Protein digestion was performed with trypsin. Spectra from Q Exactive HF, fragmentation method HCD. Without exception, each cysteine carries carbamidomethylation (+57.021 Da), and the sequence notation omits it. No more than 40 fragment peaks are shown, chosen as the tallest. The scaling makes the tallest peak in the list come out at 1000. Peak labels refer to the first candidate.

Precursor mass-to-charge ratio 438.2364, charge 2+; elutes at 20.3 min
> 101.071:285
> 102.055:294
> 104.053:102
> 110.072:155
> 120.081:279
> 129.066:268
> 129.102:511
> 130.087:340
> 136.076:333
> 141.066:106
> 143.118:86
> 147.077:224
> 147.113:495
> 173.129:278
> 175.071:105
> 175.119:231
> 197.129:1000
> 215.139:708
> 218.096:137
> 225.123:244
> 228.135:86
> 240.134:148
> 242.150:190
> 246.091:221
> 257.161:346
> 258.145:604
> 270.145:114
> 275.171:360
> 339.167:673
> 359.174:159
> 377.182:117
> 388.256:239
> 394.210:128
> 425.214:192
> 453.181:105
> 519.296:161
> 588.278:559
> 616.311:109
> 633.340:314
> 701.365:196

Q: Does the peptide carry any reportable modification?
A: No, none to report.

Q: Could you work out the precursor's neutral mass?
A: 874.458 Da. Working: subtract the proton mass 1.00728 from the m/z, then multiply by 2.

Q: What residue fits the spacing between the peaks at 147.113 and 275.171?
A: The gap is 128.058, which matches glutamine (Q), residue mass 128.059.

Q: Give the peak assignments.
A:
  147.11 y(1)
  275.17 y(2)
  388.26 y(3)
  519.30 y(4)
  633.34 y(5)
  129.10 y(1)-H2O
  130.09 y(1)-NH3
  257.16 y(2)-H2O
  258.15 y(2)-NH3
  616.31 y(5)-NH3
  225.12 b(2)-H2O
  339.17 b(3)-H2O
  102.06 a(1)
  215.14 a(2)
  218.10 int. NM-CO
  228.14 int. LN
  242.15 int. IQ
  246.09 int. NM
  359.17 int. LNM
  101.07 Q immonium
  104.05 M immonium

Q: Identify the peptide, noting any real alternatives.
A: ELNMIQK - 0.99

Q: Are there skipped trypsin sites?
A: Count: 0.

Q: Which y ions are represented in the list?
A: y1, y2, y3, y4 and y5.